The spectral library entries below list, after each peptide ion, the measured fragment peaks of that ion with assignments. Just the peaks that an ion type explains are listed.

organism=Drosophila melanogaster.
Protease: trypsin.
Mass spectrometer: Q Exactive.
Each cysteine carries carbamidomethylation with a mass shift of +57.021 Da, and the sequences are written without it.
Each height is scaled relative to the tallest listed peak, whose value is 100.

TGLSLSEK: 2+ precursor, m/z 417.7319
74.061 <59> "a1" / 84.045 <12> "imm(E-H2O)" / 84.081 <17> "imm(K-NH3)" / 86.097 <100> "imm(L/I)"
102.055 <5> "imm(E)" / 129.102 <19> "y1-H2O" / 130.086 <7> "y1-NH3" / 131.081 <20> "a2"
141.065 <1> "b2-H2O" / 143.118 <7> "internal GL-CO" / 147.113 <15> "y1" / 159.076 <31> "b2"
171.113 <2> "internal GL" / 173.128 <4> "internal LS-CO" / 199.070 <1> "internal SE-H2O" / 201.123 <8> "internal LS"
217.081 <2> "internal SE" / 254.150 <2> "b3-H2O" / 258.145 <8> "y2-H2O" / 270.144 <2> "internal SLS-H2O"
272.160 <4> "b3" / 276.154 <6> "y2" / 288.155 <1> "internal SLS" / 338.696 <1> "y6++"
341.182 <4> "b4-H2O" / 363.187 <20> "y3" / 408.723 <5> "p-H2O++" / 409.219 <17> "p-NH3++"
476.273 <11> "y4" / 563.303 <40> "y5" / 676.388 <14> "y6" / 733.407 <14> "y7"
ID confidence: 99%

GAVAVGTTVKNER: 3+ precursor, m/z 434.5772
101.071 <43> "a2" / 102.055 <11> "imm(E)" / 129.066 <25> "b2" / 175.119 <57> "y1"
228.135 <46> "b3" / 373.711 <11> "y6++" / 398.240 <51> "b5" / 418.205 <9> "y3"
424.235 <25> "y7++" / 443.741 <26> "y8-H2O++" / 452.746 <100> "y8++" / 493.273 <29> "y9-H2O++"
502.281 <99> "y9++" / 537.801 <89> "y10++" / 546.304 <41> "y4" / 587.332 <22> "y11++"
645.369 <23> "y5" / 746.414 <34> "y6" / 847.461 <10> "y7" / 904.488 <72> "y8"
ID confidence: 99%

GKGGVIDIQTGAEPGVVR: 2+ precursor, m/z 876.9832
175.119 <27> "y1" / 186.124 <18> "b2" / 214.119 <5> "internal GGV" / 274.187 <5> "y2"
371.238 <19> "a5" / 399.235 <30> "b5" / 484.323 <8> "a6" / 512.319 <31> "b6"
527.332 <61> "y5" / 627.347 <30> "b7" / 656.379 <29> "y6" / 740.432 <19> "b8"
784.434 <43> "y8" / 868.467 <23> "p-NH3++" / 885.479 <68> "y9" / 996.517 <8> "y10-NH3"
1013.538 <81> "y10" / 1126.621 <64> "y11" / 1226.634 <22> "b13" / 1241.651 <100> "y12"
1354.735 <79> "y13" / 1567.831 <20> "y16"
ID confidence: 99%

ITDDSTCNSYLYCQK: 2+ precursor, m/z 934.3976
129.102 <17> "y1-H2O" / 130.086 <4> "y1-NH3" / 147.113 <15> "y1" / 187.143 <41> "a2"
197.129 <5> "b2-H2O" / 215.139 <27> "b2" / 217.081 <8> "internal TD" / 231.061 <7> "internal DD"
257.161 <9> "y2-H2O" / 258.145 <15> "y2-NH3" / 275.170 <13> "y2" / 289.096 <8> "internal CQ"
312.153 <8> "b3-H2O" / 332.109 <25> "internal TDD" / 417.192 <5> "y3-H2O" / 435.202 <86> "y3"
445.193 <19> "b4" / 598.264 <100> "y4" / 615.264 <5> "b6-H2O" / 711.351 <45> "y5"
874.415 <40> "y6" / 961.442 <40> "y7" / 1058.472 <6> "y8-NH3" / 1075.489 <45> "y8"
1218.501 <9> "y9-NH3" / 1235.527 <55> "y9" / 1336.563 <44> "y10" / 1423.599 <38> "y11"
1538.608 <9> "y12" / 1653.635 <36> "y13"
ID confidence: 99%